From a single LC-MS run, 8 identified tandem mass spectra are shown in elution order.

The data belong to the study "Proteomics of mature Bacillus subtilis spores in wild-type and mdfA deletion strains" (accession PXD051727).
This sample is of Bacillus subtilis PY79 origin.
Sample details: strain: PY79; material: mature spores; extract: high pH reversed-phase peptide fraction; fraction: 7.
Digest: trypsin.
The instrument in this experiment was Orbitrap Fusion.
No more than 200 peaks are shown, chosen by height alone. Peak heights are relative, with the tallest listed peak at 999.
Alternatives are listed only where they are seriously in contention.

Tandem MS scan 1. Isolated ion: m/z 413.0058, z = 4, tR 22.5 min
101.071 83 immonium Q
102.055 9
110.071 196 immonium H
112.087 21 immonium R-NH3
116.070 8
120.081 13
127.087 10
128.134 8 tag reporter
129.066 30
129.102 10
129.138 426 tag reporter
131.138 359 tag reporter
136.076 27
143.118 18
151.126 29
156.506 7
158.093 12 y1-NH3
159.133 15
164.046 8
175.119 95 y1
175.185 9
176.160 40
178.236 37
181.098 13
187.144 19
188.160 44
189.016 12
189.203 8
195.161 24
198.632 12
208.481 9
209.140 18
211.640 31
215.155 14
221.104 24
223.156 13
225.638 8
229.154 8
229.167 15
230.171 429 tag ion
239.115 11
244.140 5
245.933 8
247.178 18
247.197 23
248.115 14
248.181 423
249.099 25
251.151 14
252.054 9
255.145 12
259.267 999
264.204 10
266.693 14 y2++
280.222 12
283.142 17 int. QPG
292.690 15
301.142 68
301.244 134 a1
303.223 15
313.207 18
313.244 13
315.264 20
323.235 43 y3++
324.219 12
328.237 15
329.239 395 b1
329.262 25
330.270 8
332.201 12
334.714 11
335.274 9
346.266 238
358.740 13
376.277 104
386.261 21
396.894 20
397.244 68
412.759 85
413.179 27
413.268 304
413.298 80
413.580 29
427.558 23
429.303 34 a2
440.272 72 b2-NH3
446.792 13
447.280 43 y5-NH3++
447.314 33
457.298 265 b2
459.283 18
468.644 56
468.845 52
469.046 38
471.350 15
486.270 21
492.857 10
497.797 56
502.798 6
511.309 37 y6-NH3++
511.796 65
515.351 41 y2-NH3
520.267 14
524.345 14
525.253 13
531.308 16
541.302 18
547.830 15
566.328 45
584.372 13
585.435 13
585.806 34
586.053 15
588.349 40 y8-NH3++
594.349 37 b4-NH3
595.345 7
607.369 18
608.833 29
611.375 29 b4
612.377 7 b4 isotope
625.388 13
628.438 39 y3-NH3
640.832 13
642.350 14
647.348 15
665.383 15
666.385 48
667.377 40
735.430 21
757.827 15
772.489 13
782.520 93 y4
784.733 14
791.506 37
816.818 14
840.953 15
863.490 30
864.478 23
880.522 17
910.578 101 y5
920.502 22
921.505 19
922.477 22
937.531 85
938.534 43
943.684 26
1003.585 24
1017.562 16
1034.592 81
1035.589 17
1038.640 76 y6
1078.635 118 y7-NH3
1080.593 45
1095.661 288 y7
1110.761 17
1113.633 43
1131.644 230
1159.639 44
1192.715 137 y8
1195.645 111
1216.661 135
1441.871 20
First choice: [+229.1629]-VQPGQQHLK[+229.1629]R (prob. 99%)
PTMs: a TMT 6/10/11-plex tag on the N-terminus and a TMT 6/10/11-plex tag on K9 | Cleavages seen: 9 of 9

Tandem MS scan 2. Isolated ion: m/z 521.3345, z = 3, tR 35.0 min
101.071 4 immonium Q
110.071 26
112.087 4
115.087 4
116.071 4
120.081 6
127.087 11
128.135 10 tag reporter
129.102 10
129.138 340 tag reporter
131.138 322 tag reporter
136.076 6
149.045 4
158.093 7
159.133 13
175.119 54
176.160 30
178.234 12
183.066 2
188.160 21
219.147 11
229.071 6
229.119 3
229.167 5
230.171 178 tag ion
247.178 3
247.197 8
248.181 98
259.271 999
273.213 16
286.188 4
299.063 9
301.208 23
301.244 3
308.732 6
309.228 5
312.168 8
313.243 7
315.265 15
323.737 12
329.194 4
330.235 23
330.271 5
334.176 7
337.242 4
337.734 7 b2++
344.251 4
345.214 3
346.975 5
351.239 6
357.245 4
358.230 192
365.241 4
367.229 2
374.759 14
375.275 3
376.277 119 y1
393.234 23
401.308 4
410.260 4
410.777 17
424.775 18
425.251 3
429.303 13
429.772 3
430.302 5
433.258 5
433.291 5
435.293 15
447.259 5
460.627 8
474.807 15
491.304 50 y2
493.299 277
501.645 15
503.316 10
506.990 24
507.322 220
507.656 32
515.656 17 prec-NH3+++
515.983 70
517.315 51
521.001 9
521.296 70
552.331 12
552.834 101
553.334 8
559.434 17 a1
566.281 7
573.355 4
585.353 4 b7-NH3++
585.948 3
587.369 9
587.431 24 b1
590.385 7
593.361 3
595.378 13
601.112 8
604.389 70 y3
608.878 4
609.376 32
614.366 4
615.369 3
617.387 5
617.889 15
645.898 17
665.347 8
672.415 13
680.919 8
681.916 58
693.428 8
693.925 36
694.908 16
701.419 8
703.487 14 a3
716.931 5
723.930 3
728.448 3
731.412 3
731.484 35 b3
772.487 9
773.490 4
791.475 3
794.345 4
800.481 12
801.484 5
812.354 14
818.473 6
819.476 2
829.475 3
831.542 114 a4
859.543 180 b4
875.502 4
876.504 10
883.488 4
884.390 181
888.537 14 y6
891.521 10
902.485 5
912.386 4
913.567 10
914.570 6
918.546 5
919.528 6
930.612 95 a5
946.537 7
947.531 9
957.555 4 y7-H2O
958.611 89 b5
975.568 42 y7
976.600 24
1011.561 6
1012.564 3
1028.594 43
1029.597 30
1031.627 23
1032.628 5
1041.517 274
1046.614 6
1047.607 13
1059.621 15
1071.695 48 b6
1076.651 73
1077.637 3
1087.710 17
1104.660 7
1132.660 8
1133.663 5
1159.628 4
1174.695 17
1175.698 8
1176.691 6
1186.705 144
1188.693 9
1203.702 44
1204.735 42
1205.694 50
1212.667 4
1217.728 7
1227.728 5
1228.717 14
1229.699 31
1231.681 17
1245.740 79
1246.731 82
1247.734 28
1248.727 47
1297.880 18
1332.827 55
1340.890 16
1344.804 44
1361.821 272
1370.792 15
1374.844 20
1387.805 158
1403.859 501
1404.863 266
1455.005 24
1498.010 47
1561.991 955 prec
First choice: [+229.1629]-K[+229.1629]SGQVLDK[+229.1629] (prob. 90%)
PTMs: a TMT 6/10/11-plex tag on the N-terminus, a TMT 6/10/11-plex tag on K1 and a TMT 6/10/11-plex tag on K8 | Cleavages seen: 7 of 7

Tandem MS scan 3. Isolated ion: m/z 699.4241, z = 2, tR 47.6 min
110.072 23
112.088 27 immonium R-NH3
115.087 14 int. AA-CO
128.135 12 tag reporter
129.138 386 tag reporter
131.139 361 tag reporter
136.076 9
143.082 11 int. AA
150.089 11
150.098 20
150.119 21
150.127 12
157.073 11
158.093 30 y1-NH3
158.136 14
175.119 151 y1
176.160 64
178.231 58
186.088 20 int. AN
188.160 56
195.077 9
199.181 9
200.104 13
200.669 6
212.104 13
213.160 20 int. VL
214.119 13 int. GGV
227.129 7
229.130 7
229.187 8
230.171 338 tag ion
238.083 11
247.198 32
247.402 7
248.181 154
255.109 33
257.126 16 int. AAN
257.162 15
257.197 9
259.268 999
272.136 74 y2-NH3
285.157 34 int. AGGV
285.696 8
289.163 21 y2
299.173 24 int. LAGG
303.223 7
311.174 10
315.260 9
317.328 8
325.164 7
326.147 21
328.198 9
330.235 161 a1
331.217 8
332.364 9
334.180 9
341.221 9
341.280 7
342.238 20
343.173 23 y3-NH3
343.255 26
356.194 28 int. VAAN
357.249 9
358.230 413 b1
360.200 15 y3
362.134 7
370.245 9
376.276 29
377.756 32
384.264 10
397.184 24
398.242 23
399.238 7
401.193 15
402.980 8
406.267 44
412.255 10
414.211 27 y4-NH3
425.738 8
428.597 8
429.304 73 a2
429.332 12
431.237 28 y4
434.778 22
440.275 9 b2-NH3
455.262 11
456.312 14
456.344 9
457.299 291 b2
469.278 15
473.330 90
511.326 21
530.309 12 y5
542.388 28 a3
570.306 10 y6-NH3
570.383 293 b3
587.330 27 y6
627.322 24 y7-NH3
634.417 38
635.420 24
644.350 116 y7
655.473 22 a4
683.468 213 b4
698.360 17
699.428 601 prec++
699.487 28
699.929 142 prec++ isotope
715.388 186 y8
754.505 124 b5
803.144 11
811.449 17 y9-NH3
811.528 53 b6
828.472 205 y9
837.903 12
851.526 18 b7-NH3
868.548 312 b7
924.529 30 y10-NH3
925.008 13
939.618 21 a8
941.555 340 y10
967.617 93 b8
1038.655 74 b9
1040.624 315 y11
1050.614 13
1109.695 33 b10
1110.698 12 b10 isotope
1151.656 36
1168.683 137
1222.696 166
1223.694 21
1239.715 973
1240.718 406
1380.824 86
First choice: [+229.1629]-QVLLAGGVAANR (prob. 99%)
PTMs: a TMT 6/10/11-plex tag on the N-terminus | Cleavages seen: 11 of 11

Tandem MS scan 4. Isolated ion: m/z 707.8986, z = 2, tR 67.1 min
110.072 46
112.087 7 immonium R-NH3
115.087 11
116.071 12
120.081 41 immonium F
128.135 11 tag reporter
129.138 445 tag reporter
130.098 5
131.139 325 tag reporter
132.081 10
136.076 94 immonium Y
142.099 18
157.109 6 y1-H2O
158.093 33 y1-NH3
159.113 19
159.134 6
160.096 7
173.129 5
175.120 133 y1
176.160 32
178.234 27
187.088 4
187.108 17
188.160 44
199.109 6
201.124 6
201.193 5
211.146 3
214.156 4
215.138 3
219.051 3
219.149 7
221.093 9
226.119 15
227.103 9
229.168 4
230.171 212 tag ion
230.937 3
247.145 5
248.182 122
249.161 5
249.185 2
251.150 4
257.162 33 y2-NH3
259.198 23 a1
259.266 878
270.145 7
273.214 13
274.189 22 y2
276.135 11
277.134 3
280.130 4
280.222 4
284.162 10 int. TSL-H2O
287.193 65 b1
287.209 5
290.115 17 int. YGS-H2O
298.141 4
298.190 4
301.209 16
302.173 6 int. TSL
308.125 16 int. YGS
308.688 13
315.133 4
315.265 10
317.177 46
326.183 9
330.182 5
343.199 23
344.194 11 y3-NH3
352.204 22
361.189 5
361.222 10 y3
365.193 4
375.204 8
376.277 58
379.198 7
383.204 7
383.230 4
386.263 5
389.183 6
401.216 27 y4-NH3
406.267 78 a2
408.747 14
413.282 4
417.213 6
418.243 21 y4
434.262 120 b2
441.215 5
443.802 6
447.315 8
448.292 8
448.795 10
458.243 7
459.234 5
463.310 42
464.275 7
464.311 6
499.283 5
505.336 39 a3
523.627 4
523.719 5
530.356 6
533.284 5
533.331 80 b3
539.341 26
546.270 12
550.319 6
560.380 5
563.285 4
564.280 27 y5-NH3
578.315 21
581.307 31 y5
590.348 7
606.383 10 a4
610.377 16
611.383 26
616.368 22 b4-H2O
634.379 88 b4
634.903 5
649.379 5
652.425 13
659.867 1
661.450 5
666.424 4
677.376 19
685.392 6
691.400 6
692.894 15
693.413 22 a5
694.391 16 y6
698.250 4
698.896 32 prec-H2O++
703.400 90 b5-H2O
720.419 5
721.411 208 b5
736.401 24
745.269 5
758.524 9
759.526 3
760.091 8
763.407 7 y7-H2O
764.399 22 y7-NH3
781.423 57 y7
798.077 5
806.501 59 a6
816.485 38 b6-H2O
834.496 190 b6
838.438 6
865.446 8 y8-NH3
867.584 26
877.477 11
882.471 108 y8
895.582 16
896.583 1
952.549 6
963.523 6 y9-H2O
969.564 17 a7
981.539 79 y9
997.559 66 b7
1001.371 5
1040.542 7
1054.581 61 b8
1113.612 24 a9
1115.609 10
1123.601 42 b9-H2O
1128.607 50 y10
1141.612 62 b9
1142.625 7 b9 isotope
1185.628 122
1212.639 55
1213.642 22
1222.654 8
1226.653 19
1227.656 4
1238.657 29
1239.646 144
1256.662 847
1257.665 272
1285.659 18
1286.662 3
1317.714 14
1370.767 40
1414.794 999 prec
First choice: [+229.1629]-GFVTSLYGSVR (prob. 99%)
PTMs: a TMT 6/10/11-plex tag on the N-terminus | Cleavages seen: 10 of 10
Further peaks fit a co-eluting peptide: [+229.1629]-AYNWIYK[+229.1629], 2+, precursor 708.40. Ions: y1 376.277, b2 464.275, y2 539.341, b3 578.315, y3 652.425, b5 877.477, y5 952.549, b6 1040.542, y6 1115.609

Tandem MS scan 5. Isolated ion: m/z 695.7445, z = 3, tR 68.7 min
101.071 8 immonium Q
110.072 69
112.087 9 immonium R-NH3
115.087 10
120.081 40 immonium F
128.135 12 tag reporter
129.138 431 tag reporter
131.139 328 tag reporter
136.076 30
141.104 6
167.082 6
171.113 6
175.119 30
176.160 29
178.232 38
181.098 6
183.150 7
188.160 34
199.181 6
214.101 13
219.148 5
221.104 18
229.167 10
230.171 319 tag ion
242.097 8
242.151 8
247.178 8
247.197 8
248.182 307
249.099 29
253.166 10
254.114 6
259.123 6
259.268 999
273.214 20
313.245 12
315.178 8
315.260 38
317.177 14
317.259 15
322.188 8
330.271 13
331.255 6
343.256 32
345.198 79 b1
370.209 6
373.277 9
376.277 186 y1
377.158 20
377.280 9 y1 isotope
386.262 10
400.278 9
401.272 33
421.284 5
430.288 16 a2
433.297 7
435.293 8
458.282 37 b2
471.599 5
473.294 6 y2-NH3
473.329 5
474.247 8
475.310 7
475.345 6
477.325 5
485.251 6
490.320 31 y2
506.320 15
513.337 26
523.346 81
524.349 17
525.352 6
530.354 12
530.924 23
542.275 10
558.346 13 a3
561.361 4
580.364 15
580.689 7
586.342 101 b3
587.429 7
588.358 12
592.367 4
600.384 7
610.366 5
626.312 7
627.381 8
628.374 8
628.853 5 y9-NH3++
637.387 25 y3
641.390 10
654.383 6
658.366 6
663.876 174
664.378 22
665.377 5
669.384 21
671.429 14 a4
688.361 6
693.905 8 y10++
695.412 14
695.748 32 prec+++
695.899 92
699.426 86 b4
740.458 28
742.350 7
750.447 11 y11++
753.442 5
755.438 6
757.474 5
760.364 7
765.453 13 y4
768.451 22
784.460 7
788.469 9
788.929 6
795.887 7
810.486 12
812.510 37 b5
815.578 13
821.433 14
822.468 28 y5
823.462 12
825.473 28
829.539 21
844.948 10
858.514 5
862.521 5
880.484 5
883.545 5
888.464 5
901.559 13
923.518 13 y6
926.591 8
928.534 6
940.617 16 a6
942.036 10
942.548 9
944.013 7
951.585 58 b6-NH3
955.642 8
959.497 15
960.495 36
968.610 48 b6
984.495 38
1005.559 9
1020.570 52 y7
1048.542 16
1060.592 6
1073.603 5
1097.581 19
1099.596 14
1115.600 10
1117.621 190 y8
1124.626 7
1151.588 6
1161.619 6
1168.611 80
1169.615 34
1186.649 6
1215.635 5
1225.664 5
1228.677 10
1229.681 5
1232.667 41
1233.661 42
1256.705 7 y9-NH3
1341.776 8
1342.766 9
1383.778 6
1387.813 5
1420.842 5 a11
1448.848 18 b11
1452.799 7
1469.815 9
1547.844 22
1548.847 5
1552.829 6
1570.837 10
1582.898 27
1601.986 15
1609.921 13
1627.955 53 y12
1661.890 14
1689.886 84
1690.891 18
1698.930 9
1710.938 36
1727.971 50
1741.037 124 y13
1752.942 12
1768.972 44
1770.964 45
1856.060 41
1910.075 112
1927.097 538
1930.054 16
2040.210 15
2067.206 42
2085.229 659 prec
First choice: [+229.1629]-DIQLLRPPTGQFNK[+229.1629] (prob. 99%)
PTMs: a TMT 6/10/11-plex tag on the N-terminus and a TMT 6/10/11-plex tag on K14 | Cleavages seen: 13 of 13

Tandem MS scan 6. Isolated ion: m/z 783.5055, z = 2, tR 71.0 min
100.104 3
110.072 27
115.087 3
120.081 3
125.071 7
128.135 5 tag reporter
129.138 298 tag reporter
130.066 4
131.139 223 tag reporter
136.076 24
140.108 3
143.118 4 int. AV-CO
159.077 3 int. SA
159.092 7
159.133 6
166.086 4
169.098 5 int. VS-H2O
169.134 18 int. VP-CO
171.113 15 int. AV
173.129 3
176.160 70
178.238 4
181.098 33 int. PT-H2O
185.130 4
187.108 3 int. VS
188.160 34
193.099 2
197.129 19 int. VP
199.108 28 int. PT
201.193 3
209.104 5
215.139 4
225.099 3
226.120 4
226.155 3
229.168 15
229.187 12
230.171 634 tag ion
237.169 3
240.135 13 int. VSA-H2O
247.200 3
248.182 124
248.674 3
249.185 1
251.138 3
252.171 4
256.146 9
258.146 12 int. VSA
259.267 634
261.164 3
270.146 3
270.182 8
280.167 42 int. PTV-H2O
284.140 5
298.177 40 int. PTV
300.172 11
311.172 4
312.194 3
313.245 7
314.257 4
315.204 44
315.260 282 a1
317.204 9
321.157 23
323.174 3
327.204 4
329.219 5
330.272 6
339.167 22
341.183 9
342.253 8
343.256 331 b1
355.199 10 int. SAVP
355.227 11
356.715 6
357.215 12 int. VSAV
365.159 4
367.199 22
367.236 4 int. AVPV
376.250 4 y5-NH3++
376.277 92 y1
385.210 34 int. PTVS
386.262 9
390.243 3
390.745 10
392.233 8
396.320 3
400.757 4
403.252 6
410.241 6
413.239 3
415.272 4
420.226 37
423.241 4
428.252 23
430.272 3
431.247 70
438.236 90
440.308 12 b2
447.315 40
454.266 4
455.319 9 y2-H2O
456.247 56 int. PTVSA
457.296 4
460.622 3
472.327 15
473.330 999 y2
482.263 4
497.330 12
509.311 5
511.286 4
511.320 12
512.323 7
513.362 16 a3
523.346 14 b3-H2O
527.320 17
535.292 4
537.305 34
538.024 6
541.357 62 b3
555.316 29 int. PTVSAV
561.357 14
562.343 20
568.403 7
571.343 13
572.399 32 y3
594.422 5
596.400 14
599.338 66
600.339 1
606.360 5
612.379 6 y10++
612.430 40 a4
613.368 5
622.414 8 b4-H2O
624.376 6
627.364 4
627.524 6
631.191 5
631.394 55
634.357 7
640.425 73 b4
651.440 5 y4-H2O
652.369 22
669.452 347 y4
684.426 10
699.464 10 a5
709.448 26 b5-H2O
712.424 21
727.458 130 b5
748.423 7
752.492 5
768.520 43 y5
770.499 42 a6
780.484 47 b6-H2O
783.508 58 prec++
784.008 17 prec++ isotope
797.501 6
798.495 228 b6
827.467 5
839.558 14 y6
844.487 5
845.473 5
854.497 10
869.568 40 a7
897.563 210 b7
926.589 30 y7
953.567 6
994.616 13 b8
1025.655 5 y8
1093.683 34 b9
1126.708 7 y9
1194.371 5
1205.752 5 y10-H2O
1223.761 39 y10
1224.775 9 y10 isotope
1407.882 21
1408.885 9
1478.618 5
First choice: [+229.1629]-LPTVSAVPVPK[+229.1629] (prob. 99%)
PTMs: a TMT 6/10/11-plex tag on the N-terminus and a TMT 6/10/11-plex tag on K11 | Cleavages seen: 10 of 10

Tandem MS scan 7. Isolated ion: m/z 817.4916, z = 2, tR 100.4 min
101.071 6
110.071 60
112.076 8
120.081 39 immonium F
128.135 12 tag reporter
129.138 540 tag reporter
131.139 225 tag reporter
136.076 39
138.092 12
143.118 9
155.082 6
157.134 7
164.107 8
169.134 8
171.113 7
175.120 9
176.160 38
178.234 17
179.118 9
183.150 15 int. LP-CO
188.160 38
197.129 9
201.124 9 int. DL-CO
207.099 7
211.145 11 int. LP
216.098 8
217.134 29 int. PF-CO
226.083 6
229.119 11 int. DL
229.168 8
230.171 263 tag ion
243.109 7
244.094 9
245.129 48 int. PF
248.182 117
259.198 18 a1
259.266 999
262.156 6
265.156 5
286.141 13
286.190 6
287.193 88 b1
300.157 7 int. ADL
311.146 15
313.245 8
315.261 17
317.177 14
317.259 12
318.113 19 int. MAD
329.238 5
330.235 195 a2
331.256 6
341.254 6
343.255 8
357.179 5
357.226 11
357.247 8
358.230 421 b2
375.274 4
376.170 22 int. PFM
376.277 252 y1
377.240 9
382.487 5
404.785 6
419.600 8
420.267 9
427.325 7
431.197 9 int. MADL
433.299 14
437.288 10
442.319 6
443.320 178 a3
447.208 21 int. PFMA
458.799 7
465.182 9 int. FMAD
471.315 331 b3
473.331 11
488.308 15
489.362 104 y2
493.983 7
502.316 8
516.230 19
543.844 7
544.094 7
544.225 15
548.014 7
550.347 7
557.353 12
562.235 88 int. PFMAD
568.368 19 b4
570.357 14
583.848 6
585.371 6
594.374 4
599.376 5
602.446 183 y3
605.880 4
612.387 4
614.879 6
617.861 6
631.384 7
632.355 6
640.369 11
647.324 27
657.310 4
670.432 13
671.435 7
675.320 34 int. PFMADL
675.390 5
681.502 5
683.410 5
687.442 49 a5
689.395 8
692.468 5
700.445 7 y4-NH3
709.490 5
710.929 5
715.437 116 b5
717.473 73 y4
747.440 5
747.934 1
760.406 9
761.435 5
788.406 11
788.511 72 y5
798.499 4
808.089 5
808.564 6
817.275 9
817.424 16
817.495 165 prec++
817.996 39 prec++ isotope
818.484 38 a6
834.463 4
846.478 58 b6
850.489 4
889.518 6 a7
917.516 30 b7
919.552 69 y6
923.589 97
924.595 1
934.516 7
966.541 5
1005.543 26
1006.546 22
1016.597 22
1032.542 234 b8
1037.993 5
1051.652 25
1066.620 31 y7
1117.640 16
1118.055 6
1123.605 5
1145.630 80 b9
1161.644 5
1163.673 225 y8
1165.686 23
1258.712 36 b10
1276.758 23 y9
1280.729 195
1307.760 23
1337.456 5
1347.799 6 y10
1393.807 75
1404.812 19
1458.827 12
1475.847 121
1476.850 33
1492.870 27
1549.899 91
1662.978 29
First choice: [+229.1629]-GALPFMADLIK[+229.1629] (prob. 99%)
PTMs: a TMT 6/10/11-plex tag on the N-terminus and a TMT 6/10/11-plex tag on K11 | Cleavages seen: 10 of 10

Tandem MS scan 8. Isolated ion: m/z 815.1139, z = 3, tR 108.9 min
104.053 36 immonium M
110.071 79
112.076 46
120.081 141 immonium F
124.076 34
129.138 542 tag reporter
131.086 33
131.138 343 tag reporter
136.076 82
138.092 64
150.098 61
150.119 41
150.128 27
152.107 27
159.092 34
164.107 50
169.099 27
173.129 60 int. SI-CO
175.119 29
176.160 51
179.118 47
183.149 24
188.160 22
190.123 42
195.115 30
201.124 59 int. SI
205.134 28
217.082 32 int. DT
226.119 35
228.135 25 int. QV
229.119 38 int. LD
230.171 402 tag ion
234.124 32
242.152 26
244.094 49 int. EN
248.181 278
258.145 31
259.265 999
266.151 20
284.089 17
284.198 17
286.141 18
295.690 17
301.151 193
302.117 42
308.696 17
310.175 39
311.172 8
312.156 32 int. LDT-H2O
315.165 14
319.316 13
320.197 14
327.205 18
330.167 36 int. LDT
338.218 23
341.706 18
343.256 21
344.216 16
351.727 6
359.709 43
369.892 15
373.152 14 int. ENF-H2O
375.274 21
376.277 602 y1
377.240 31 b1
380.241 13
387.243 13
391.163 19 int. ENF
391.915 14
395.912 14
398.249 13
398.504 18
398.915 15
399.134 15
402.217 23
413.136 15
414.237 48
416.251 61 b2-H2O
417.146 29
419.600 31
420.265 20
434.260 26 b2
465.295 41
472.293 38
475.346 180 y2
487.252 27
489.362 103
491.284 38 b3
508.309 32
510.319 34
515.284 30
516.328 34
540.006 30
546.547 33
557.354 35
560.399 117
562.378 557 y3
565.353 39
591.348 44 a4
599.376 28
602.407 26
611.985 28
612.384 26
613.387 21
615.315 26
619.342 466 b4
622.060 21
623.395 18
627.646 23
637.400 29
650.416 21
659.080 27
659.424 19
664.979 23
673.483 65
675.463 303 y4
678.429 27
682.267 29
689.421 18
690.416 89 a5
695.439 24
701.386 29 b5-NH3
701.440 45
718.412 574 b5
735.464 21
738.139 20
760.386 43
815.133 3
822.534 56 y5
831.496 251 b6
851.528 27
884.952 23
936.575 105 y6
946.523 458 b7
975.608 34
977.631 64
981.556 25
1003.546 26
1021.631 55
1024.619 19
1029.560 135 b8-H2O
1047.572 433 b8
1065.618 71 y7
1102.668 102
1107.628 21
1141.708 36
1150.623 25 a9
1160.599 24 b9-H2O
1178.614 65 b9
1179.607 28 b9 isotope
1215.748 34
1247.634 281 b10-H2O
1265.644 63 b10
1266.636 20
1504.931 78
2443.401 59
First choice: [+229.1629]-FGGQVLDTMSIENFISVK[+229.1629] (prob. 99%)
PTMs: a TMT 6/10/11-plex tag on the N-terminus and a TMT 6/10/11-plex tag on K18 | Cleavages seen: 17 of 17